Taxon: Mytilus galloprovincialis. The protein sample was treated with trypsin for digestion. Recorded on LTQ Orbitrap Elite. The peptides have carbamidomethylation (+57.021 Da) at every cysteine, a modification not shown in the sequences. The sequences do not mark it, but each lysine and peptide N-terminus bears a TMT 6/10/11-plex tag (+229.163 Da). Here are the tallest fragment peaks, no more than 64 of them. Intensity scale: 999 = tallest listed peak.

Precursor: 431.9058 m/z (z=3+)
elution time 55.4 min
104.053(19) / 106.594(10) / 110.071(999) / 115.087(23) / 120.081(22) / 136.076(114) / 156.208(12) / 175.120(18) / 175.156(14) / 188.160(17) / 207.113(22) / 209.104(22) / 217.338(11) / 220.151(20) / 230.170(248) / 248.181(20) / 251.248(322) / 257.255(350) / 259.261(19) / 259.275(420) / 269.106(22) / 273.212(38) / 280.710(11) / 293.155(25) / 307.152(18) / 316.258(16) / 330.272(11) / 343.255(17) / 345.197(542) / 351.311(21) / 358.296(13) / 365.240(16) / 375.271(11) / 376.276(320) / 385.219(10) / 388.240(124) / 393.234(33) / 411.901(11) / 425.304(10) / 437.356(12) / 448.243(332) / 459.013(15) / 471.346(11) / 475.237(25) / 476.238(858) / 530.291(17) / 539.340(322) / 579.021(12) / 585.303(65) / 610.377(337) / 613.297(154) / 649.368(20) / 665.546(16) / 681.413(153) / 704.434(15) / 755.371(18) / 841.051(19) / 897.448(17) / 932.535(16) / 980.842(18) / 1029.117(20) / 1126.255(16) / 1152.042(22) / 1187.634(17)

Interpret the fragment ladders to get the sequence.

The precursor ion (m/z 431.9058, charge 3+) has a neutral mass of 1292.696 Da.

y series, reading in from the C-terminus, initial value water plus a proton (19.018):
y1 376.276: +357.258 = K(+229.16)
y2 539.340: +163.064 = Y
y3 610.377: +71.037 = A
y4 681.413: +71.036 = A
The gap from the last y ion to the whole peptide (MH+) is 612.29, which corresponds to a stretch that the mass alone does not identify

b ions read from the N-terminal end; the starting point is a proton (1.007):
b1 345.197: +344.190 = D with the terminal +229.16
b2 476.238: +131.041 = M
b3 613.297: +137.059 = H
b5 755.371: +142.074 = possibly A + A
Spacing between the final b ion and MH+ minus water: 520.32 = a gap, perhaps K(+229.16) + Y

Match: DMHAAYK, calculated mass 1292.695 Da.

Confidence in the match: 0.99
Assigned peaks: imm. M at 104.053, imm. H at 110.071, imm. Y at 136.076, internal HA at 209.104, cleaved tag at 230.170, internal MH at 269.106, b3 2+ at 307.152, b1 at 345.197, y1 at 376.276, a2 at 448.243, b2 at 476.238, y2 at 539.340, a3 at 585.303, y3 at 610.377, b3 at 613.297, y4 at 681.413, b5 at 755.371